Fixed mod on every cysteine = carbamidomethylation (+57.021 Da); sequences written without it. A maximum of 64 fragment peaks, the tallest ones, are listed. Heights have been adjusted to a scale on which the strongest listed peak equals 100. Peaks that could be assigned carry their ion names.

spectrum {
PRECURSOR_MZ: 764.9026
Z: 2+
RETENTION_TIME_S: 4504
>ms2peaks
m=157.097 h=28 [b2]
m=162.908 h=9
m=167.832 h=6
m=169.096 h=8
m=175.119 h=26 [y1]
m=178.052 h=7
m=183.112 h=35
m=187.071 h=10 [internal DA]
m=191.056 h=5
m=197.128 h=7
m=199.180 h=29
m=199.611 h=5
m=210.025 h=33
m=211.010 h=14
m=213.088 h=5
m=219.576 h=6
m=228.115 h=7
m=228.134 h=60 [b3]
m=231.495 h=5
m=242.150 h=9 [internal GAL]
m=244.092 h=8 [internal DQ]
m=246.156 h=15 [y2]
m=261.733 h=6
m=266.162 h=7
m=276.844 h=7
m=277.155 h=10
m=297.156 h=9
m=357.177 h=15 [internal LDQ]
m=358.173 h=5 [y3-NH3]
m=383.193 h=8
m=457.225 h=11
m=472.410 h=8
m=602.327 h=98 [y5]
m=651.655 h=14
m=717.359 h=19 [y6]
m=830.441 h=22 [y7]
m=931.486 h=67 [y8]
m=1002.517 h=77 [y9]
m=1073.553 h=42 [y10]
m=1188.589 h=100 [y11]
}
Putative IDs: {"VGALDAATLDQVEAR": 0.99}
Modified residues: none; Chemical formula: C64H109N19O24; Calculated mass: 1527.7893 Da; Precursor mass error: +0.9 ppm; Share of listed intensity explained: 70%; Stretches of unproven order: V1-G2, Q11-E13

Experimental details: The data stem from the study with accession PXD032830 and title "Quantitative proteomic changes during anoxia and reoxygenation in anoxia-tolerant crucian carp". Recorded for this sample: organism: Carassius carassius. For digestion, trypsin was used. Source instrument: Q Exactive.